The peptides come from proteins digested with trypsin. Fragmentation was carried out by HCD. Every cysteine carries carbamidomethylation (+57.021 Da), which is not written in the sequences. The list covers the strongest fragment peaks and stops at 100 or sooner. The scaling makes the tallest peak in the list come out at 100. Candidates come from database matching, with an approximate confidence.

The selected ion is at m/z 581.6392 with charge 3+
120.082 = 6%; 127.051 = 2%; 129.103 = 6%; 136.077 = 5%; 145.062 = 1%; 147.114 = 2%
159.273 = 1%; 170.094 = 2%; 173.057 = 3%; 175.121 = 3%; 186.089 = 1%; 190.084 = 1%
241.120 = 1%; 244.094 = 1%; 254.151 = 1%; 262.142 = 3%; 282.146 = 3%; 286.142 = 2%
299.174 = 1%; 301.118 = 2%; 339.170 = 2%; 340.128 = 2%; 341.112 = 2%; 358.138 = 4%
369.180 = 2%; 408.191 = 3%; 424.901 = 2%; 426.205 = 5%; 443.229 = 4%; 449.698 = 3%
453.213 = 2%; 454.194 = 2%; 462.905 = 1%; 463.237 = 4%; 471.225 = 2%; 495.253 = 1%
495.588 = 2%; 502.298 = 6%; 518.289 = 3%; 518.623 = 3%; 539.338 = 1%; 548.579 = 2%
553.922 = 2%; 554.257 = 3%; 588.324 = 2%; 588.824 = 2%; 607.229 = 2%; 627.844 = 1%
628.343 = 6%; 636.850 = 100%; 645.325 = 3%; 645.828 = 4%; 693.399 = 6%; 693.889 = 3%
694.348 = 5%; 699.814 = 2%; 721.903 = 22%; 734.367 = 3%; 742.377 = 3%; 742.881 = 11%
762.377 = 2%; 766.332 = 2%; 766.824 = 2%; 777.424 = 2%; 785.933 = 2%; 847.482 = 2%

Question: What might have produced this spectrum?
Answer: GDQGLPGDRGPPGPPGIR, probability 0.99

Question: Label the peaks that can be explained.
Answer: 636.85: y13++, 721.90: y15++, 628.34: y13-NH3++, 502.30: y10++, 358.14: b4, 443.23: a5, 173.06: b2, 175.12: y1, 588.82: y12++ isotope, 454.19: b5-NH3, 588.32: y12++, 471.23: b5, 847.48: y9, 340.13: b4-H2O, 777.42: y16-NH3++, 785.93: y16++, 301.12: b3, 453.21: b5-H2O, 341.11: b4-NH3, 299.17: internal QGL, 145.06: a2, 186.09: internal QG, 244.09: internal DQ, 627.84: y13-H2O++, 539.34: y5